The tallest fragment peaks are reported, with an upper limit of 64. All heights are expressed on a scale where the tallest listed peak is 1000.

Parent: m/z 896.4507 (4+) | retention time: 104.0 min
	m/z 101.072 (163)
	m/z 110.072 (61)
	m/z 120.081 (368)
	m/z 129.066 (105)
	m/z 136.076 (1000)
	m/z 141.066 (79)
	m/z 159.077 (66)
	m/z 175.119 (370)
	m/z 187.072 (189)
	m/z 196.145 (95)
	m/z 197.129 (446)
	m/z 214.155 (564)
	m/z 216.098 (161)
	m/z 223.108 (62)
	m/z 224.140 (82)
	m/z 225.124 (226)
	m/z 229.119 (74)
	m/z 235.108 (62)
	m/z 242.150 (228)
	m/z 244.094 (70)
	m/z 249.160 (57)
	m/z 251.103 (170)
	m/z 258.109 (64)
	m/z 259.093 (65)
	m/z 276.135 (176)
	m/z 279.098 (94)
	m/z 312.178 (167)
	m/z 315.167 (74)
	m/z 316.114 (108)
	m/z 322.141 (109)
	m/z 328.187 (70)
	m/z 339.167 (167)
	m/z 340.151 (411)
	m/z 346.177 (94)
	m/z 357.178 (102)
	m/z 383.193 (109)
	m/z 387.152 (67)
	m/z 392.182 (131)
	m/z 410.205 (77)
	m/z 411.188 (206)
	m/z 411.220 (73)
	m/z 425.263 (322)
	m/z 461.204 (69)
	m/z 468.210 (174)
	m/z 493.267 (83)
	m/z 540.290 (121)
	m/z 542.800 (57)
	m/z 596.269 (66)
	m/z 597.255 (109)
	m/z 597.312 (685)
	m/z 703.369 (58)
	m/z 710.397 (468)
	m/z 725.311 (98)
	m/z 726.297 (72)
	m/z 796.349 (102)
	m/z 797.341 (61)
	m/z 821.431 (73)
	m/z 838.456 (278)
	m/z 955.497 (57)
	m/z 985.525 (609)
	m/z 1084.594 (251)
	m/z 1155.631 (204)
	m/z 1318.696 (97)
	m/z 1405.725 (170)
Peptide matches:
1) QLDAGEEATTTK(gg)SQVLDYLSYAVFQLGDLHR (99%)
Modified residues: a diglycine remnant of ubiquitin on K12
Molecular formula: C157H244N42O54
Theoretical neutral mass: 3581.7638 Da
Mass error: +2.8 ppm
Explained intensity: 92%
Cleavages seen: 15 of 30
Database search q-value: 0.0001
Organism: Homo sapiens
Residues whose order the peaks leave open: Q1-L2, A4-V15, L16-L19
Matched peaks: 101.072 a1; 110.072 imm H; 120.081 imm F; 129.066 internal AG; 136.076 imm Y; 159.077 internal DA-28; 175.119 y1; 187.072 internal DA; 214.155 a2; 216.098 internal SQ; 223.108 internal SY-28; 224.140 b2-18; 225.124 b2-17; 229.119 internal LD; 235.108 internal YA; 242.150 b2; 244.094 internal DAG; 251.103 internal SY; 258.109 internal AGE; 259.093 internal EE; 276.135 internal FQ; 279.098 internal DY; 312.178 y2; 315.167 internal SQV; 316.114 internal GEE; 322.141 internal SYA; 328.187 internal VLD; 339.167 b3-18; 340.151 b3-17; 357.178 b3; 387.152 internal AGEE; 392.182 internal LDY; 410.205 b4-18; 411.188 b4-17; 411.220 y7-17^2; 425.263 y3; 468.210 b5-17; 493.267 y8^2; 540.290 y4; 542.800 y9^2; 596.269 b6-18; 597.255 b6-17; 597.312 y5; 703.369 y12^2; 710.397 y6; 725.311 b7-18; 726.297 b7-17; 796.349 b8-18; 797.341 b8-17; 821.431 y7-17; 838.456 y7; 955.497 y16^2; 985.525 y8; 1084.594 y9; 1155.631 y10; 1318.696 y11; 1405.725 y12

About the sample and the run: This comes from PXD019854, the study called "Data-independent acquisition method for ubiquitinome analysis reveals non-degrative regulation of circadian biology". Species of origin: Homo sapiens. The sample: strain: U2OS; material: cells; treatment: MG132 (proteasome inhibitor); dose: 10 µM; time: 4 h; medium: DMEM with 10% fetal bovine serum; extract: diGly (K-ε-GG) antibody enrichment; fraction: pool P1. Protein digestion was performed with trypsin. Instrument and fragmentation method: Q Exactive, HCD.